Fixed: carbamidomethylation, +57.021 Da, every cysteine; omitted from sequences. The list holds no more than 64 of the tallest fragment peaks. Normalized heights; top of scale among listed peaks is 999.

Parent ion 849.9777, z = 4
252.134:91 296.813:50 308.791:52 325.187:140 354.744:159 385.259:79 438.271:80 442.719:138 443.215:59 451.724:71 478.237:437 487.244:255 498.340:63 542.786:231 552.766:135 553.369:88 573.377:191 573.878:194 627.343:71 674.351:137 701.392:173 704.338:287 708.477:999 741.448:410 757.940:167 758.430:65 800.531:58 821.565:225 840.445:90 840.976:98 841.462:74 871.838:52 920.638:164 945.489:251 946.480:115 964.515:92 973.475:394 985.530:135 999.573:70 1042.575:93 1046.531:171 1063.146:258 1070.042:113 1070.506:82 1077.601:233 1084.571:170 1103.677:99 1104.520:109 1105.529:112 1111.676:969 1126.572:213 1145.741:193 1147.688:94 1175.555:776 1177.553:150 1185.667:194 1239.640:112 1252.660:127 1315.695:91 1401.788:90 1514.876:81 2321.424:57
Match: KGSAASAMPTAMAPPGLINKEDIPQVLPILPLR (prob. 0.90)
Monoisotopic mass: 3395.8673 Da
Precursor mass error: +4.2 ppm
Cleavages seen: 13 of 32
Measured neutral mass: 3395.882 Da
Identified fragments:
252.134 91 internal PPG
296.813 50 ?
308.791 52 ?
325.187 140 internal PQV
354.744 159 y6^2
385.259 79 y3
438.271 80 internal IPQV
442.719 138 b10-18^2
443.215 59 b10-17^2
451.724 71 b10^2
478.237 437 b11-18^2
487.244 255 b11^2
498.340 63 y4
542.786 231 ?
552.766 135 b12^2
553.369 88 ?
573.377 191 y10^2
573.878 194 y10^2 iso1
627.343 71 ?
674.351 137 ?
701.392 173 ?
704.338 287 b8
708.477 999 y6
741.448 410 y20^3
757.940 167 ?
758.430 65 ?
800.531 58 ?
821.565 225 y7
840.445 90 ?
840.976 98 ?
841.462 74 ?
871.838 52 ?
920.638 164 y8
945.489 251 a11
946.480 115 ?
964.515 92 ?
973.475 394 b11
985.530 135 ?
999.573 70 ?
1042.575 93 ?
1046.531 171 ?
1063.146 258 y19^2
1070.042 113 b22^2
1070.506 82 ?
1077.601 233 ?
1084.571 170 ?
1103.677 99 ?
1104.520 109 b12
1105.529 112 b12 iso1
1111.676 969 y20^2
1126.572 213 b23^2
1145.741 193 y10
1147.688 94 ?
1175.555 776 b13
1177.553 150 ?
1185.667 194 ?
1239.640 112 ?
1252.660 127 ?
1315.695 91 ?
1401.788 90 ?
1514.876 81 ?
2321.424 57 ?

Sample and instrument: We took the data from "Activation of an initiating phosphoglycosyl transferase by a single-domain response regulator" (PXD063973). Organism(s): Myxococcus xanthus DK 1622. Sample conditions: strain: DK1622 background; material: cells. For digestion, trypsin was used. MS instrument: Orbitrap Exploris 480 | fragmentation: HCD.